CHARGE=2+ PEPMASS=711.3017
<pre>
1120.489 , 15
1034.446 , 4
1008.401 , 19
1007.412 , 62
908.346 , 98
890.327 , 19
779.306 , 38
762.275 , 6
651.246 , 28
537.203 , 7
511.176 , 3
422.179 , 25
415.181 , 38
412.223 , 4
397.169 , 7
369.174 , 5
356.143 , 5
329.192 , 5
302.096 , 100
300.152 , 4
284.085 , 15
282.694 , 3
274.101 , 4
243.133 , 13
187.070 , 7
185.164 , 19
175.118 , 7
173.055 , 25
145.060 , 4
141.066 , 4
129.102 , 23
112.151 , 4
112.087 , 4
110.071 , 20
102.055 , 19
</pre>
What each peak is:
175.118,y1
422.179,y3
537.203,y4
651.246,y5
779.306,y6
908.346,y7
1007.412,y8
1120.489,y9
173.055,b2
302.096,b3
415.181,b4
762.275,y6-17
284.085,b3-18
397.169,b4-18
145.060,a2
274.101,a3
187.070,internal GE
243.133,internal EL
300.152,internal GEL
102.055,E immonium
112.087,R-17 immonium
1008.401,y8 13C
Assignment: DGELVEQNDC[Carbamidomethyl]SR (confidence 99%)
PTMs: carbamidomethylation on C10
Molecular formula: C54H88N18O25S
Theoretical neutral mass: 1420.5889 Da
Matched intensity: 82%
Precursor neutral mass: 1420.589 Da

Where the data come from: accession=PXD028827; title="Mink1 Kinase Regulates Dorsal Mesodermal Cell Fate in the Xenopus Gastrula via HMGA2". The material is from Xenopus tropicalis. Sample conditions: material: whole embryo lysate, soluble fraction; genotype: mink1 crispant; treatment: Cas9 with mink1 sgRNA injection; time: stage 12. Note that the instrument was LTQ Orbitrap Elite.